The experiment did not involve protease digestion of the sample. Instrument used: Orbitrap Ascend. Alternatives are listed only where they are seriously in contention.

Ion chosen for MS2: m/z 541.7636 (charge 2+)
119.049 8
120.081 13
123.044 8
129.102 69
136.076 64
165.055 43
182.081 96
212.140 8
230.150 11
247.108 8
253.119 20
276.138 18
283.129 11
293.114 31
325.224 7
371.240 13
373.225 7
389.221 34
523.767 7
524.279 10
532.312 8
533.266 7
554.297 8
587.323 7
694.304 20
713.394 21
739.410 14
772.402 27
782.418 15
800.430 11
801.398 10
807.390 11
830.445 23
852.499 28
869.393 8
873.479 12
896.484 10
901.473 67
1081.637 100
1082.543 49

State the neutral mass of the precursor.
1081.513 Da, from (m/z − 1.00728) × 2.

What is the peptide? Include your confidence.
* M[Oxidation]KIPTGQEY: almost certain, 99%

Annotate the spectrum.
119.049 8 ?
120.081 13 ?
123.044 8 ?
129.102 69 ?
136.076 64 Imm-Y
165.055 43 ?
182.081 96 y1
212.140 8 b2-64
230.150 11 ?
247.108 8 ?
253.119 20 ?
276.138 18 b2
283.129 11 ?
293.114 31 y2-18
325.224 7 b3-64
371.240 13 ?
373.225 7 ?
389.221 34 b3
523.767 7 ?
524.279 10 ?
532.312 8 ?
533.266 7 ?
554.297 8 ?
587.323 7 b5
694.304 20 y6
713.394 21 ?
739.410 14 ?
772.402 27 b7
782.418 15 ?
800.430 11 ?
801.398 10 ?
807.390 11 y7
830.445 23 ?
852.499 28 ?
869.393 8 ?
873.479 12 ?
896.484 10 ?
901.473 67 ?
1081.637 100 ?
1082.543 49 ?

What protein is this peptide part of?
Calcium/calmodulin-dependent protein kinase type II subunit delta (CAMK2D, Q13557), residues 32 to 40.